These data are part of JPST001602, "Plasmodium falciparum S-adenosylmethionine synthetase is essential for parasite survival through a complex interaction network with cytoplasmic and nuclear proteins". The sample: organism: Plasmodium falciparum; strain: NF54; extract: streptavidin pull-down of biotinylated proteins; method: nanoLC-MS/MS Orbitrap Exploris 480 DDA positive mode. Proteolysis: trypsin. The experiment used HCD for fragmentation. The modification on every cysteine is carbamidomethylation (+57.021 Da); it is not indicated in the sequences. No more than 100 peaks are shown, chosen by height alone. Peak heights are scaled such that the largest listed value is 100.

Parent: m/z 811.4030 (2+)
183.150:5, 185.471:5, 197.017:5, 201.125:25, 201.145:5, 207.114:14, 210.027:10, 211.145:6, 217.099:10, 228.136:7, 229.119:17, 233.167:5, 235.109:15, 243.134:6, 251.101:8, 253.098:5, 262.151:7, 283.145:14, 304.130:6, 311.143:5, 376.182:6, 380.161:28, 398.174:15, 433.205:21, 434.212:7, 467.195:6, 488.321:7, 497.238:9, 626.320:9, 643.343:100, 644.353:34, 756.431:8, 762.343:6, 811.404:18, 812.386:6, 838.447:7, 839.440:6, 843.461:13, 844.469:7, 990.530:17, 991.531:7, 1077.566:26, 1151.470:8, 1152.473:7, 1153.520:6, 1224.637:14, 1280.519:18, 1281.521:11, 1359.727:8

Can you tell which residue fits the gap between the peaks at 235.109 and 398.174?
Measured gap 163.065 versus residue mass 163.063: a match to tyrosine (Y).

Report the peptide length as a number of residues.
Residue count: 14.

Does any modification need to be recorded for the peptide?
No reportable modification.

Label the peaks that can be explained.
376.182: y3
433.205: y4
643.343: y6
756.431: y7
843.461: y8
990.530: y9
1077.566: y10
1224.637: y11
235.109: b2
398.174: b3
626.320: y6-NH3
217.099: b2-H2O
380.161: b3-H2O
207.114: a2
811.404: precursor^2+
183.150: internal IP-CO
201.125: internal SI
211.145: internal IP
283.145: internal YF-CO
311.143: internal YF
497.238: internal PIGND
434.212: y4 M+1
644.353: y6 M+1
844.469: y8 M+1
991.531: y9 M+1

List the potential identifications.
- FSYFSFSIPIGNDK, probability 0.99